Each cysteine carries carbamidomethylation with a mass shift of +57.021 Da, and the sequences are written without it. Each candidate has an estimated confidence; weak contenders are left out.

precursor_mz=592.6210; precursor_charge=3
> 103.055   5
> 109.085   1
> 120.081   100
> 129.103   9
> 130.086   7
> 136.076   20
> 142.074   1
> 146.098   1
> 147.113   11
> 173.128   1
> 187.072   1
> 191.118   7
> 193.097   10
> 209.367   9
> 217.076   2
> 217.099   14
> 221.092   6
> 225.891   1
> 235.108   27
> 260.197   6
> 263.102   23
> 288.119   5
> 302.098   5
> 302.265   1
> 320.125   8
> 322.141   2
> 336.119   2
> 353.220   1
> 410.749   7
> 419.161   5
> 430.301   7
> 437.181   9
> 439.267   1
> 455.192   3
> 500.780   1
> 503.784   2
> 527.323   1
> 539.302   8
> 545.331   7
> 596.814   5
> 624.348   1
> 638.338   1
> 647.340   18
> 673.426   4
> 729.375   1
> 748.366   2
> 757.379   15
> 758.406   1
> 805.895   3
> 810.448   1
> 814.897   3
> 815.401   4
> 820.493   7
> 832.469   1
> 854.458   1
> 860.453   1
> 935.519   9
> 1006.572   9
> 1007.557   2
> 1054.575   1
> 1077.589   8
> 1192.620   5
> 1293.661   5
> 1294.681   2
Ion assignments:
m/z 147.113: y1 +K
m/z 260.197: y2 +L
m/z 430.301: y4 +GL
m/z 545.331: y5 +D
m/z 673.426: y6 +K
m/z 820.493: y7 +F
m/z 410.749: y7 2+
m/z 935.519: y8 +D
m/z 1006.572: y9 +A
m/z 503.784: y9 2+
m/z 1077.589: y10 +A
m/z 539.302: y10 2+
m/z 1192.620: y11 +D
m/z 596.814: y11 2+
m/z 1293.661: y12 +T
m/z 647.340: y12 2+
m/z 757.379: y14 2+ +GY
m/z 814.897: y15 2+ +D
m/z 263.102: b2 +FD
m/z 320.125: b3 +G
m/z 129.103: y1-H2O
m/z 130.086: y1-NH3
m/z 527.323: y5-H2O
m/z 638.338: y12-H2O 2+
m/z 748.366: y14-H2O 2+
m/z 805.895: y15-H2O 2+
m/z 235.108: a2
m/z 187.072: int(DA)
m/z 193.097: int(GY-CO)
m/z 221.092: int(GY)
m/z 288.119: int(TDA)
m/z 322.141: int(GYT)
m/z 336.119: int(DGY)
m/z 120.081: imm(F)
m/z 136.076: imm(Y)
m/z 815.401: y15 2+ 13C
Top candidate: FDGYTDAADFKDGLLK (confidence 99%)
Mods: none | Chemical formula: C81H118N18O27 | Theoretical neutral mass: 1774.8414 Da | Mass error: -0.1 ppm | Share of listed intensity explained: 81% | Bond coverage: 14 of 15 | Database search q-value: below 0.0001 | From protein: Fructosamine deglycase (BSQ50_11620, A0A3Q8D1D1) | Location: 144-159 | Protein's organism: Liquorilactobacillus nagelii | Precursor neutral mass: 1774.841 Da

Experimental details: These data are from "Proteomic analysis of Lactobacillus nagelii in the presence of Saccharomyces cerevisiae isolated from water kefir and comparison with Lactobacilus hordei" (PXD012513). Conditions of this sample: organism: Liquorilactobacillus hordei; strain: TMW 1.1822; material: whole culture cells; treatment: none (single culture); time: 10 hour; medium: water kefir medium. Protein cleavage by trypsin. The instrument was Q Exactive HF, and the fragmentation method was HCD.